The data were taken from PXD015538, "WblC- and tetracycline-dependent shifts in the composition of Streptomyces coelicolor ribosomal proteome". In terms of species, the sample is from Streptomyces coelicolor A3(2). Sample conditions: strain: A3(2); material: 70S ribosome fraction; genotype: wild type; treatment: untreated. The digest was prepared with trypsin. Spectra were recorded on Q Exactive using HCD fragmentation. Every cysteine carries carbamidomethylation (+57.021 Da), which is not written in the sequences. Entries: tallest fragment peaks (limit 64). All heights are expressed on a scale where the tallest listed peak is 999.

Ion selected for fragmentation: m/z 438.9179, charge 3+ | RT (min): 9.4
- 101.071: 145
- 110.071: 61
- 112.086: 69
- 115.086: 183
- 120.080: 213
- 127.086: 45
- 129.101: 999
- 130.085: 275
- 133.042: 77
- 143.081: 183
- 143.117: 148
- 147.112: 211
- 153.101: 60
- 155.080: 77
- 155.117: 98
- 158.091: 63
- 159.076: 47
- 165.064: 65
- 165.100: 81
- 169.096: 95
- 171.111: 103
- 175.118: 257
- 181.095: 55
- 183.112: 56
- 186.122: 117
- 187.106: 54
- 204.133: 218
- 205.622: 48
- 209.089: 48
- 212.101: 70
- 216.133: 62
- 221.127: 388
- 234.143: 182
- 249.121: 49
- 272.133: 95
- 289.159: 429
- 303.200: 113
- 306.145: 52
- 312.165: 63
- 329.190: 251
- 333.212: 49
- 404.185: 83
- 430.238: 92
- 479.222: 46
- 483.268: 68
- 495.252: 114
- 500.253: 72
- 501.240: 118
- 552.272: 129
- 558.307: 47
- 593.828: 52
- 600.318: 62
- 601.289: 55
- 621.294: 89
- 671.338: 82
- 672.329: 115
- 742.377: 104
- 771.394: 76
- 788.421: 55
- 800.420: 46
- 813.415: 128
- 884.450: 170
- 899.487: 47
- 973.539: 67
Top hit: KAAASALRQDVGK, fairly confident, 90%
PTMs: none
Formula: C55H99N19O18
Calculated monoisotopic mass: 1313.7415 Da
Precursor mass error: -7.3 ppm
Explained intensity: 31%
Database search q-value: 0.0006
Protein match: ATP synthase subunit b (atpF, Q9K4D7)
Position in protein: 130-142
Order taken from the database: S5-D10
Assignments:
| m/z | ion |
|---|---|
| 147.112 | y1 |
| 204.133 | y2 |
| 303.200 | y3 |
| 973.539 | y9 |
| 558.307 | y11 2+ |
| 593.828 | y12 2+ |
| 129.101 | y1-H2O |
| 130.085 | y1-NH3 |
| 186.122 | y2-H2O |
| 187.106 | y2-NH3 |
| 183.112 | b2-NH3 |
| 127.086 | b3-H2O 2+ |
| 101.071 | imm. Q |
| 112.086 | imm. R-NH3 |